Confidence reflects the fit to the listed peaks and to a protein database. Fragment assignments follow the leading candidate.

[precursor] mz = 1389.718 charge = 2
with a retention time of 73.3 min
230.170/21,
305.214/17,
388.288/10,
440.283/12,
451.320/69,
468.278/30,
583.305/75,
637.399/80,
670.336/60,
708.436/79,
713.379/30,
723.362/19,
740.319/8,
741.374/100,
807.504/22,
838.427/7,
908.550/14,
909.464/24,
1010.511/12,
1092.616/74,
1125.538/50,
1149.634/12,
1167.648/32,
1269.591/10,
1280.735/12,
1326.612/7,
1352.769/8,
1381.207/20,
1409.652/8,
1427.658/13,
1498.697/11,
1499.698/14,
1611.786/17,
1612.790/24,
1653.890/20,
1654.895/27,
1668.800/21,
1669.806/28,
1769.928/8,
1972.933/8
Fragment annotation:
  451.320 y1 +K[+304.2071]
  637.399 y2 +W
  708.436 y3 +A
  807.504 y4 +V
  908.550 y5 +T
  1167.648 y7 +GW[+15.9949]
  1280.735 y8 +L
  1653.890 y13
  468.278 b1 +[+304.2071]-Y
  583.305 b2 +D
  670.336 b3 +S
  741.374 b4 +A
  838.427 b5 +P
  909.464 b6 +A
  1010.511 b7 +T
  1125.538 b8 +D
  1269.591 b10 +GS
  1326.612 b11 +G
  1427.658 b12 +T
  1498.697 b13 +A
  1611.786 b14 +L
  1668.800 b15 +G
  1092.616 y6-H2O
  1149.634 y7-H2O
  723.362 b4-H2O
  1409.652 b12-H2O
  440.283 a1
  713.379 a4
  1381.207 prec-NH3 2+
  305.214 cleaved tag
  1499.698 b13 iso1
  1612.790 b14 iso1
  1654.895 y13 iso1
  1669.806 b15 iso1
Candidate peptides:
#1 [+304.2071]-YDSAPATDGSGTALGW[+15.9949]TVAWK[+304.2071] - highly likely, 90%
Mods: a TMTpro tag on the N-terminus, oxidation on W16 and a TMTpro tag on K21
Chemical formula: C113[13C]14H190N26[15N]4O39
Matched intensity: 94%
Cleavages seen: 19 of 20
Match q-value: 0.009
From protein: Streptavidin (P22629)
Location: 84-104
Species: Streptomyces avidinii
Neutral mass: 2777.421 Da
Order taken from the database: G9-S10

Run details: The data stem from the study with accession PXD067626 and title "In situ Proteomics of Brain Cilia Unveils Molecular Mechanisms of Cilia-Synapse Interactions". This one is from Mus musculus. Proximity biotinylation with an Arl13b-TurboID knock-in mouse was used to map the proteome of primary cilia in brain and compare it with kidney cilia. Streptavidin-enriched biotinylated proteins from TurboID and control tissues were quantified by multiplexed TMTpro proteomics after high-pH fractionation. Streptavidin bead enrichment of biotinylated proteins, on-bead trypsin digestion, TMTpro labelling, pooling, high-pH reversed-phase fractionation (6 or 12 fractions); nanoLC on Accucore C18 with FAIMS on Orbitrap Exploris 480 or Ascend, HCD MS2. Sample conditions: extract: streptavidin-enriched biotinylated proteins; fraction: fraction 8. Digestion: trypsin. MS/MS fragmentation: HCD.